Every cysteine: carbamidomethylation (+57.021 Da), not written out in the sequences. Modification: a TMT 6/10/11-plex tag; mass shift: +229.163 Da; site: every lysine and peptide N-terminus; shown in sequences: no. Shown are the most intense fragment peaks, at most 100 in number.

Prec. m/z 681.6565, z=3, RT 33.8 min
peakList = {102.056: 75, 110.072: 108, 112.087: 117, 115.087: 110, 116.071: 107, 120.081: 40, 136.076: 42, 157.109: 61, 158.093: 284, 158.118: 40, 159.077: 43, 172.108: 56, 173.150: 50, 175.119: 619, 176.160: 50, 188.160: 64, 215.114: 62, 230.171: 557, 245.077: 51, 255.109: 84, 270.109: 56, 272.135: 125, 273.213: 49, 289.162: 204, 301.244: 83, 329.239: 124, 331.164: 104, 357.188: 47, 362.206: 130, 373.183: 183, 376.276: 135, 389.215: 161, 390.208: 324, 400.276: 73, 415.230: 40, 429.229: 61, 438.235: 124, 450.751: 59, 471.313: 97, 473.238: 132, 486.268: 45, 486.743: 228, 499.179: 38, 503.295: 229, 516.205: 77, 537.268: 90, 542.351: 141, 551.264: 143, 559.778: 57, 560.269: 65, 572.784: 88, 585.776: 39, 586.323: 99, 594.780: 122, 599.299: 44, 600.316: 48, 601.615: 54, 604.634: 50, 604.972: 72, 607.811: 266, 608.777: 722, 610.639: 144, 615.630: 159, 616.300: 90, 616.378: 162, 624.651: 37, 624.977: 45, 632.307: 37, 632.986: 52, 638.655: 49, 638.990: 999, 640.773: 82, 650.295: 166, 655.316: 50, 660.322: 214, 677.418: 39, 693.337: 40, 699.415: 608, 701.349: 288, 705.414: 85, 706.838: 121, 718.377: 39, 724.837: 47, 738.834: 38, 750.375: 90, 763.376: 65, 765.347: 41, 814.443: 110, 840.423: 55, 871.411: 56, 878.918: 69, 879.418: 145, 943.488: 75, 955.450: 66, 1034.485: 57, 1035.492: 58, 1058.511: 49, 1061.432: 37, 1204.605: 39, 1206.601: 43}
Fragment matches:
102.056 immonium E
112.087 immonium R-17
157.109 y1-18
158.093 y1-17
175.119 y1
215.114 y2-17
230.171 intact tag
272.135 y3-17
289.162 y3
362.206 a1
373.183 y4-17
473.238 b2-64
486.268 y5-17
503.295 y5
516.205 int(DRDE)
586.323 b3-64
616.378 y6
632.307 b3-18
640.773 b8^2+
660.322 precursor-64^3+
699.415 y7-64
701.349 b4-64
765.347 b4
814.443 y8-64
943.488 y9-64
1058.511 y10-64
Putative IDs:
- CM(+15.99)LDRDEDM(+15.99)LITGGR, probability 99%
Elemental formula: C78[13C]4H140N23[15N]O30S3
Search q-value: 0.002
Taxon: Mus musculus
Observed mass: 2041.948 Da
Residues whose order the peaks leave open: C1-D4, R5-D8, I11-T12

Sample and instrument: The sample comes from Mus musculus. Conditions of this sample: strain: C57BL/6 background; material: tibialis anterior muscle; health: mixed: healthy and Duchenne muscular dystrophy models; time: 80 weeks of age; multiplexed genotypes: wild type, mdx, mdx52 (3 mice each); fraction: IEF fraction 31. Digestion enzyme: trypsin. Acquisition details: instrument Q Exactive, fragmentation HCD.